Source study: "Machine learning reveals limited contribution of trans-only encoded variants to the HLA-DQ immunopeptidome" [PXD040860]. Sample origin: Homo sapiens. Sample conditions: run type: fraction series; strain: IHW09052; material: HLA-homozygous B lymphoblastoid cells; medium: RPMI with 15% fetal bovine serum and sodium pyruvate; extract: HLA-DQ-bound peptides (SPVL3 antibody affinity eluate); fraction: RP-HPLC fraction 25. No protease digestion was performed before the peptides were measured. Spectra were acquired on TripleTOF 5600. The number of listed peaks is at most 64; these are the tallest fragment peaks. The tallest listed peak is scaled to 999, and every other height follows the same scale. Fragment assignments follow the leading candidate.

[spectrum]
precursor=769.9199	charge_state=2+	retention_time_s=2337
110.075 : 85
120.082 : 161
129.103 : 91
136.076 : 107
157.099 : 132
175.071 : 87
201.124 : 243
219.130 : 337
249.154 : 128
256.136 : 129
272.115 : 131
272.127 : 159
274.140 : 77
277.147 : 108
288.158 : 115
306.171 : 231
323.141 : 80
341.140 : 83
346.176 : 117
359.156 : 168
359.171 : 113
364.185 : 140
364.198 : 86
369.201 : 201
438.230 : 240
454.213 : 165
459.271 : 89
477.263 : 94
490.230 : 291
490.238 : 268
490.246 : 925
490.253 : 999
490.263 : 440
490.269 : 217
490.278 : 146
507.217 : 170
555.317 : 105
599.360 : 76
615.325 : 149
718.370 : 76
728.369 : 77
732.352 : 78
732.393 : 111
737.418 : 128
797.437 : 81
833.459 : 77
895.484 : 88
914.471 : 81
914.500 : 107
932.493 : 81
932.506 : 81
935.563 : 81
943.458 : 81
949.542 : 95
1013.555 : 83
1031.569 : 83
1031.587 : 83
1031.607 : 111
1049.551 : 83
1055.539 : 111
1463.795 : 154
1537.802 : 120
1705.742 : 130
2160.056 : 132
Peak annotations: 219.130 [y(2)]; 306.171 [y(3)]; 490.253 [y(5)]; 277.147 [b(2)]; 364.185 [b(3)]; 477.263 [b(4)]; 1049.551 [b(10)]; 201.124 [y(2)-H2O]; 288.158 [y(3)-H2O]; 346.176 [b(3)-H2O]; 459.271 [b(4)-H2O]; 732.393 [b(7)-H2O]; 932.506 [b(9)-H2O]; 1031.569 [b(10)-H2O]; 249.154 [a(2)]; 272.115 [internal PSS]; 274.140 [internal SSV]; 359.156 [internal PSSS]; 136.076 [imm. Y]
Peptide: LYSLSSVVTVPSSSL (confidence 0.90)
Formula: C69H115N15O24
Monoisotopic mass: 1537.8239 Da
Mass error: +0.8 ppm
Bond coverage: 6 of 14
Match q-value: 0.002
Stretches of unproven order: L1-Y2, S5-V10, P11-S12, S14-L15